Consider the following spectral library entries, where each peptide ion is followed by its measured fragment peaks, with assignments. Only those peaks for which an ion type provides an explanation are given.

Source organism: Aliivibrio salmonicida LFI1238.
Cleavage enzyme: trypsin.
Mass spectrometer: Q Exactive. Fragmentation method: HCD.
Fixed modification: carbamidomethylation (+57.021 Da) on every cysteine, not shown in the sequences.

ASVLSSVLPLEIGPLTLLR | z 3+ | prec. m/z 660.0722
155.08 <74> GP internal
159.08 <53> b2
159.11 <40> SV-CO internal
173.13 <39> LS-CO internal
175.12 <157> y1
183.15 <365> LP-CO internal
185.16 <48> VL-CO internal
187.11 <58> SV internal
197.13 <63> LT-H2O internal
201.12 <60> LS internal
211.14 <276> LP internal
213.16 <48> VL internal
215.14 <86> LT internal
240.13 <467> b3-H2O
243.13 <51> LE internal
256.13 <133> SSV-H2O internal
258.14 <141> b3
268.17 <50> IGP internal
274.14 <100> SSV internal
282.18 <57> SVL-H2O internal
288.20 <60> y2
294.18 <40> PLT-H2O internal
300.19 <59> SVL internal
312.19 <57> PLT internal
340.19 <380> PLE internal
343.23 <49> a4
347.73 <66> y6-H2O++
356.74 <215> y6++
369.21 <123> GPLT internal
371.23 <79> b4
385.25 <43> y7++
387.22 <67> SVLS internal
401.29 <76> y3
425.28 <69> PLTL internal
440.25 <50> b5-H2O
453.27 <118> LPLE internal
458.26 <51> b5
502.33 <283> y4
527.28 <36> b6-H2O
611.39 <59> y11++
615.42 <116> y5
626.35 <116> b7-H2O
644.36 <50> b7
667.92 <37> y12++
712.47 <657> y6
739.43 <85> b8-H2O
752.47 <40> y7-NH3
769.49 <1000> y7
882.58 <422> y8
1011.62 <256> y9
1124.70 <81> y10
1221.76 <369> y11
P(correct): 99%

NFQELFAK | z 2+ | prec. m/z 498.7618
84.04 <111> immonium E-H2O
84.08 <163> immonium K-NH3
86.10 <399> immonium L/I
87.06 <190> a1
101.07 <152> immonium Q
102.06 <22> immonium E
120.08 <1000> immonium F
129.10 <238> y1-H2O
130.09 <130> y1-NH3
147.11 <224> y1
200.14 <41> y2-H2O
201.12 <20> y2-NH3
215.14 <25> EL-CO internal
218.15 <244> y2
219.11 <23> FA internal
233.16 <22> LF-CO internal
234.12 <696> a2
240.10 <26> QE-H2O internal
243.13 <32> EL internal
245.09 <70> b2-NH3
258.11 <76> QE internal
261.16 <20> LF internal
262.12 <101> b2
276.13 <48> FQ internal
353.18 <30> QEL-H2O internal
365.22 <155> y3
371.19 <74> QEL internal
390.20 <20> ELF internal
478.30 <85> y4
589.33 <25> y5-H2O
607.34 <108> y5
717.39 <25> y6-H2O
718.38 <104> y6-NH3
735.40 <81> y6
P(correct): 99%

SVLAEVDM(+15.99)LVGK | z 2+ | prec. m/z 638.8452
102.06 <89> immonium E
129.10 <232> y1-H2O
130.09 <65> y1-NH3
147.11 <101> y1
157.13 <234> LA-CO internal
159.11 <1000> a2
173.09 <43> AE-CO internal
185.13 <261> LA internal
185.16 <44> VL-CO internal
186.12 <73> y2-H2O
187.11 <767> b2
201.09 <88> AE internal
201.12 <70> EV-CO internal
204.13 <306> y2
213.16 <35> VL internal
229.12 <30> EV internal
261.13 <26> M(+15.99)L internal
263.07 <53> DM(+15.99) internal
282.18 <31> b3-H2O
300.19 <246> b3
303.20 <104> y3
314.17 <80> LAE internal
362.14 <39> VDM(+15.99) internal
371.23 <41> b4
376.15 <57> DM(+15.99)L internal
416.29 <43> y4
475.22 <43> VDM(+15.99)L internal
499.32 <27> y5-CH4SO
563.32 <43> y5
614.35 <43> y6-CH4SO
678.35 <86> y6
713.42 <47> y7-CH4SO
777.42 <97> y7
842.46 <64> y8-CH4SO
906.46 <106> y8
913.50 <73> y9-CH4SO
977.50 <106> y9
1026.58 <29> y10-CH4SO
1090.58 <32> y10
P(correct): 99%